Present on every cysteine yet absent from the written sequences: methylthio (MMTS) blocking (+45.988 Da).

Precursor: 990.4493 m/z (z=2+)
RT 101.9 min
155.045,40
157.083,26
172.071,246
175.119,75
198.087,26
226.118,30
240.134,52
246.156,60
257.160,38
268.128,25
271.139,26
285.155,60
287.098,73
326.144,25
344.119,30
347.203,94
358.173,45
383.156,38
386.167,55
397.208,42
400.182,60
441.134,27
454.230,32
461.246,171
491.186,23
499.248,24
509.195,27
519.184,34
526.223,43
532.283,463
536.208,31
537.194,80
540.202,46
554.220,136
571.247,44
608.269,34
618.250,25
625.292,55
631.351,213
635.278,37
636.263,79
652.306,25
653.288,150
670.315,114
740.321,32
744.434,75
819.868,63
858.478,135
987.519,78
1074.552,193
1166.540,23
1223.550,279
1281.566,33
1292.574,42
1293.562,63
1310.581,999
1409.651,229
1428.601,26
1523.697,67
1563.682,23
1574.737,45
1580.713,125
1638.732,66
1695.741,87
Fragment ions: 175.119: y(1) | 246.156: y(2) | 347.203: y(3) | 461.246: y(4) | 532.283: y(5) | 631.351: y(6) | 744.434: y(7) | 858.478: y(8) | 987.519: y(9) | 1074.552: y(10) | 1223.550: y(11) | 1310.581: y(12) | 1409.651: y(13) | 1523.697: y(14) | 1580.713: y(15) | 1695.741: y(16) | 172.071: b(2) | 285.155: b(3) | 400.182: b(4) | 571.247: b(6) | 670.315: b(7) | 1292.574: y(12)-H2O | 1293.562: y(12)-NH3 | 1563.682: y(15)-NH3 | 155.045: b(2)-NH3 | 268.128: b(3)-NH3 | 383.156: b(4)-NH3 | 554.220: b(6)-NH3 | 652.306: b(7)-H2O | 653.288: b(7)-NH3 | 740.321: b(8)-NH3 | 257.160: a(3) | 271.139: int GNV | 287.098: int DGN | 358.173: int GNVS | 386.167: int DGNV
Peptide call: GNIDGNVSCSENLVANTAR (confidence 99%)
Chemical formula: C77H130N26O31S2; Precursor mass error: +0.2 ppm; Explained intensity: 81%; Bond coverage: 17 of 18; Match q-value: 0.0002; Protein: PHD finger protein 3 (PHF3, Q92576); Position in protein: 1623-1641; Taxon: Homo sapiens; Neutral mass: 1978.884 Da; Stretches of unproven order: G1-N2

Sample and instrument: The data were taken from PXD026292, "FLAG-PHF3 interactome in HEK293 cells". The sample originates from Homo sapiens. Recorded for this sample: strain: HEK293T; material: cells (anti-FLAG immunoprecipitate); time: 48 h after transfection. Protease: trypsin. Instrument: Q Exactive (fragmentation by HCD).